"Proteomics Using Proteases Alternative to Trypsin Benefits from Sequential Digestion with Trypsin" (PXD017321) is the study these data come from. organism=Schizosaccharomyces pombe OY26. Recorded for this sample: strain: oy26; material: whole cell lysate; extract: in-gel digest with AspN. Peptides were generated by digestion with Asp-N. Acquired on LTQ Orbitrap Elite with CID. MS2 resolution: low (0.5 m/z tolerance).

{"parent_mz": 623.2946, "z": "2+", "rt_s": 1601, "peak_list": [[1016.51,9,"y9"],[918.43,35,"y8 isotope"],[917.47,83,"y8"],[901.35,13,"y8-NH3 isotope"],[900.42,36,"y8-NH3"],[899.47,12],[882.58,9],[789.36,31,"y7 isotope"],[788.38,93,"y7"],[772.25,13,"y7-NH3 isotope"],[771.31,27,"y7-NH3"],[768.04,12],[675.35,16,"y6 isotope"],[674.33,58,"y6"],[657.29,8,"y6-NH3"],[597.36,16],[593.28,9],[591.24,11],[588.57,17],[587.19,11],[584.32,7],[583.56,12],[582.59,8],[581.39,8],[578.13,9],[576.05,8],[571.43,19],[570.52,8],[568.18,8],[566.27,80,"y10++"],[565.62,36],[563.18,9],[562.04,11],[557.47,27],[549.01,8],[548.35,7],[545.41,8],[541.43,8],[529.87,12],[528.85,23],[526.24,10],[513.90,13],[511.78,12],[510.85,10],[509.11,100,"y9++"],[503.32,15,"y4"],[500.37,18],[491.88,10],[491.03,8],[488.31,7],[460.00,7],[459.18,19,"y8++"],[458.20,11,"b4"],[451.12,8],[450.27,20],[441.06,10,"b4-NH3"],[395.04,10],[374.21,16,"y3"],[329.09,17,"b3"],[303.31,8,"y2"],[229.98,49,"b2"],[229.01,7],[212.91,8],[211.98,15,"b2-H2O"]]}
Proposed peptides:
1. DNVENGNEAKR [99%]
Elemental formula: C48H80N18O21; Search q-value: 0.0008; From protein: Probable ketol-acid reductoisomerase, mitochondrial (ilv5, P78827); Protein's organism: Schizosaccharomyces pombe; Order taken from the database: G6-N7, K10-R11